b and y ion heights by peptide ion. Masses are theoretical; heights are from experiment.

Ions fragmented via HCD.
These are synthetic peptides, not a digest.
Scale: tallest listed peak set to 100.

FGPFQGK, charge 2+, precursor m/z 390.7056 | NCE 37
m/z: 147.113 | height: 24 | label: y1
m/z: 204.134 | height: 74 | label: y2
m/z: 205.097 | height: 24 | label: b2
m/z: 288.661 | height: 40 | label: y5^2
m/z: 302.150 | height: 32 | label: b3
m/z: 332.193 | height: 53 | label: y3
m/z: 479.261 | height: 100 | label: y4
m/z: 576.314 | height: 32 | label: y5
m/z: 633.336 | height: 43 | label: y6

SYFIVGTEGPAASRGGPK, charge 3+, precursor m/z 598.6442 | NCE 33
m/z: 147.113 | height: 2 | label: y1
m/z: 244.166 | height: 8 | label: y2
m/z: 251.103 | height: 56 | label: b2
m/z: 358.208 | height: 2 | label: y4
m/z: 398.171 | height: 42 | label: b3
m/z: 420.738 | height: 13 | label: y9^2
m/z: 449.249 | height: 28 | label: y10^2
m/z: 511.255 | height: 6 | label: b4
m/z: 513.770 | height: 17 | label: y11^2
m/z: 564.294 | height: 10 | label: y12^2
m/z: 592.805 | height: 72 | label: y13^2
m/z: 601.342 | height: 11 | label: y6
m/z: 642.339 | height: 100 | label: y14^2
m/z: 672.379 | height: 12 | label: y7
m/z: 698.881 | height: 31 | label: y15^2
m/z: 743.416 | height: 9 | label: y8
m/z: 772.415 | height: 32 | label: y16^2
m/z: 840.469 | height: 36 | label: y9
m/z: 897.490 | height: 46 | label: y10
m/z: 1026.533 | height: 16 | label: y11
m/z: 1127.580 | height: 6 | label: y12
m/z: 1184.602 | height: 17 | label: y13
m/z: 1283.670 | height: 7 | label: y14

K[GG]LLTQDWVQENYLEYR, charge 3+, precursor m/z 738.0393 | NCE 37
m/z: 175.119 | height: 40 | label: y1
m/z: 338.182 | height: 72 | label: y2
m/z: 356.229 | height: 21 | label: b2
m/z: 467.225 | height: 33 | label: y3
m/z: 469.313 | height: 42 | label: b3
m/z: 500.267 | height: 7 | label: b7^2
m/z: 570.361 | height: 13 | label: b4
m/z: 580.309 | height: 49 | label: y4
m/z: 698.420 | height: 12 | label: b5
m/z: 743.372 | height: 34 | label: y5
m/z: 813.446 | height: 53 | label: b6
m/z: 857.415 | height: 66 | label: y6
m/z: 986.458 | height: 66 | label: y7
m/z: 999.526 | height: 33 | label: b7
m/z: 1114.516 | height: 100 | label: y8
m/z: 1213.585 | height: 24 | label: y9

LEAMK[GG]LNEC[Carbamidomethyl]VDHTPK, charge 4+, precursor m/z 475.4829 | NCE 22
m/z: 147.113 | height: 5 | label: y1
m/z: 241.640 | height: 2 | label: y4^2
m/z: 243.134 | height: 35 | label: b2
m/z: 244.166 | height: 3 | label: y2
m/z: 314.171 | height: 9 | label: b3
m/z: 344.178 | height: 4 | label: b5^2
m/z: 404.861 | height: 3 | label: y10^3
m/z: 428.703 | height: 5 | label: y7^2
m/z: 445.212 | height: 8 | label: b4
m/z: 457.742 | height: 3 | label: b7^2
m/z: 485.573 | height: 11 | label: y11^3
m/z: 493.224 | height: 11 | label: y8^2
m/z: 529.254 | height: 14 | label: y12^3
m/z: 550.245 | height: 34 | label: y9^2
m/z: 552.933 | height: 100 | label: y13^3
m/z: 595.947 | height: 31 | label: y14^3
m/z: 597.299 | height: 6 | label: y5
m/z: 606.788 | height: 22 | label: y10^2
m/z: 687.349 | height: 5 | label: b5
m/z: 727.856 | height: 11 | label: y11^2

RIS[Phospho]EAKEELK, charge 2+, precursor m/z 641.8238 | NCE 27
m/z: 147.113 | height: 58 | label: y1
m/z: 260.197 | height: 100 | label: y2
m/z: 270.192 | height: 15 | label: b2
m/z: 389.239 | height: 23 | label: y3
m/z: 512.229 | height: 33 | label: b8^2
m/z: 518.282 | height: 36 | label: y4
m/z: 566.233 | height: 13 | label: b4
m/z: 568.771 | height: 42 | label: b9^2
m/z: 637.271 | height: 29 | label: b5
m/z: 717.414 | height: 22 | label: y6
m/z: 765.365 | height: 19 | label: b6
m/z: 846.457 | height: 33 | label: y7
m/z: 894.408 | height: 13 | label: b7
m/z: 1013.455 | height: 18 | label: y8
m/z: 1023.451 | height: 78 | label: b8
m/z: 1136.535 | height: 37 | label: b9

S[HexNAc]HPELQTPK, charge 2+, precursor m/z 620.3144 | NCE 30
m/z: 244.166 | height: 6 | label: y2
m/z: 345.213 | height: 3 | label: y3
m/z: 406.729 | height: 5 | label: y7^2
m/z: 473.272 | height: 2 | label: y4
m/z: 475.259 | height: 4 | label: y8^2
m/z: 586.356 | height: 4 | label: y5
m/z: 715.398 | height: 1 | label: y6
m/z: 812.451 | height: 100 | label: y7

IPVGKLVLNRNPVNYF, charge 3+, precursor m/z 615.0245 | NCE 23
m/z: 166.086 | height: 38 | label: y1
m/z: 211.144 | height: 6 | label: b2
m/z: 310.213 | height: 1 | label: b3
m/z: 329.150 | height: 32 | label: y2
m/z: 354.244 | height: 1 | label: b7^2
m/z: 443.193 | height: 9 | label: y3
m/z: 545.858 | height: 2 | label: b10^2
m/z: 602.880 | height: 12 | label: b11^2
m/z: 639.314 | height: 4 | label: y5
m/z: 651.406 | height: 3 | label: b12^2
m/z: 700.940 | height: 41 | label: b13^2
m/z: 707.481 | height: 2 | label: b7
m/z: 757.962 | height: 100 | label: b14^2
m/z: 767.430 | height: 4 | label: y13^2
m/z: 816.965 | height: 16 | label: y14^2
m/z: 839.494 | height: 57 | label: b15^2
m/z: 865.491 | height: 24 | label: y15^2
m/z: 1023.501 | height: 1 | label: y8

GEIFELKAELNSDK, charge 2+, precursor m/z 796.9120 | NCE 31
m/z: 147.113 | height: 25 | label: y1
m/z: 187.071 | height: 41 | label: b2
m/z: 262.140 | height: 19 | label: y2
m/z: 300.155 | height: 78 | label: b3
m/z: 349.172 | height: 29 | label: y3
m/z: 447.224 | height: 18 | label: b4
m/z: 452.740 | height: 5 | label: y8^2
m/z: 463.215 | height: 24 | label: y4
m/z: 509.282 | height: 10 | label: y9^2
m/z: 573.804 | height: 6 | label: y10^2
m/z: 647.338 | height: 58 | label: y11^2
m/z: 689.350 | height: 15 | label: b6
m/z: 703.880 | height: 48 | label: y12^2
m/z: 705.341 | height: 27 | label: y6
m/z: 768.401 | height: 4 | label: y13^2
m/z: 776.378 | height: 100 | label: y7
m/z: 888.483 | height: 14 | label: b8
m/z: 904.473 | height: 81 | label: y8
m/z: 1017.557 | height: 78 | label: y9
m/z: 1146.600 | height: 45 | label: y10
m/z: 1244.652 | height: 3 | label: b11
m/z: 1293.668 | height: 37 | label: y11
m/z: 1406.753 | height: 5 | label: y12
m/z: 1446.711 | height: 6 | label: b13

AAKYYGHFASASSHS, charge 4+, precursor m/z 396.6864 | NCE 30
m/z: 106.050 | height: 16 | label: y1
m/z: 143.081 | height: 18 | label: b2
m/z: 209.090 | height: 18 | label: y4^2
m/z: 243.109 | height: 81 | label: y2
m/z: 244.609 | height: 3 | label: y5^2
m/z: 271.176 | height: 7 | label: b3
m/z: 330.141 | height: 56 | label: y3
m/z: 366.179 | height: 4 | label: b10^3
m/z: 396.195 | height: 94 | label: b7^2
m/z: 417.173 | height: 100 | label: y4
m/z: 469.730 | height: 46 | label: b8^2
m/z: 488.210 | height: 20 | label: y5
m/z: 494.218 | height: 7 | label: y10^2
m/z: 505.248 | height: 30 | label: b9^2
m/z: 548.764 | height: 12 | label: b10^2
m/z: 575.242 | height: 15 | label: y6
m/z: 646.279 | height: 14 | label: y7
m/z: 654.325 | height: 20 | label: b6
m/z: 657.281 | height: 12 | label: y12^2
m/z: 791.383 | height: 33 | label: b7
m/z: 793.348 | height: 8 | label: y8

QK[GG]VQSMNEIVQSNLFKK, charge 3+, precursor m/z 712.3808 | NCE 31
m/z: 147.113 | height: 15 | label: y1
m/z: 275.208 | height: 11 | label: y2
m/z: 371.204 | height: 7 | label: b2
m/z: 422.276 | height: 12 | label: y3
m/z: 432.751 | height: 6 | label: y7^2
m/z: 465.727 | height: 7 | label: b7^2
m/z: 470.272 | height: 9 | label: b3
m/z: 482.285 | height: 14 | label: y8^2
m/z: 530.248 | height: 19 | label: b8^2
m/z: 535.360 | height: 6 | label: y4
m/z: 538.827 | height: 6 | label: y9^2
m/z: 586.790 | height: 4 | label: b9^2
m/z: 603.348 | height: 3 | label: y10^2
m/z: 649.403 | height: 8 | label: y5
m/z: 660.370 | height: 6 | label: y11^2
m/z: 736.435 | height: 41 | label: y6
m/z: 769.406 | height: 11 | label: y13^2
m/z: 816.403 | height: 8 | label: b6
m/z: 833.435 | height: 13 | label: y14^2
m/z: 864.494 | height: 60 | label: y7
m/z: 882.969 | height: 18 | label: y15^2
m/z: 930.446 | height: 5 | label: b7
m/z: 963.562 | height: 100 | label: y8
m/z: 1059.489 | height: 21 | label: b8
m/z: 1076.646 | height: 25 | label: y9
m/z: 1205.689 | height: 7 | label: y10
m/z: 1319.732 | height: 6 | label: y11